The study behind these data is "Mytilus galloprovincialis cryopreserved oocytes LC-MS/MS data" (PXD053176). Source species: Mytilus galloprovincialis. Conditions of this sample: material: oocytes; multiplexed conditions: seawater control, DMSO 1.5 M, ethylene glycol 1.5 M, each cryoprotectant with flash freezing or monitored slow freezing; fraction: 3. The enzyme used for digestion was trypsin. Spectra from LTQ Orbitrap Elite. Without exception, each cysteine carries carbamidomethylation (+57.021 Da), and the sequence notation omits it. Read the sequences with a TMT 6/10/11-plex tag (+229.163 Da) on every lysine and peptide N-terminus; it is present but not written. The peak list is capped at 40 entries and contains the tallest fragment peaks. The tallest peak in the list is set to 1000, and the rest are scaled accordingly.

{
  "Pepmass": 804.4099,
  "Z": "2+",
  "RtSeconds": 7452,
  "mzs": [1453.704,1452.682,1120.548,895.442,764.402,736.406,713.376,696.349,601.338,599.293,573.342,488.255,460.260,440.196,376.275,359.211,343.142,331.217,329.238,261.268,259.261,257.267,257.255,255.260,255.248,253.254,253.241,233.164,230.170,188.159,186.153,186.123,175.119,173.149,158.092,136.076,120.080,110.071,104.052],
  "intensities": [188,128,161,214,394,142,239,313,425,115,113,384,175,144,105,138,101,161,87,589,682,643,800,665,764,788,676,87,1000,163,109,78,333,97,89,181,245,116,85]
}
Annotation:
imm. M	104.052
imm. Y	136.076
y1-NH3	158.092
y1	175.119
whole tag	230.170
a1	331.217
internal PMN	343.142
b1	359.211
internal PPMN	440.196
a2	460.260
b2	488.255
a3	573.342
y5-NH3	599.293
b3	601.338
y6-NH3	696.349
y6	713.376
a4	736.406
b4	764.402
b5	895.442
Likeliest peptide: EELYMPPMNVR, 0.99
Modified residues: only the fixed ones; Chemical formula: C68[13C]4H115N16[15N]O20S2; Mass error: +0.1 ppm; Explained intensity: 40%; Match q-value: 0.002; Order not fixed by the main ion series: P6-V10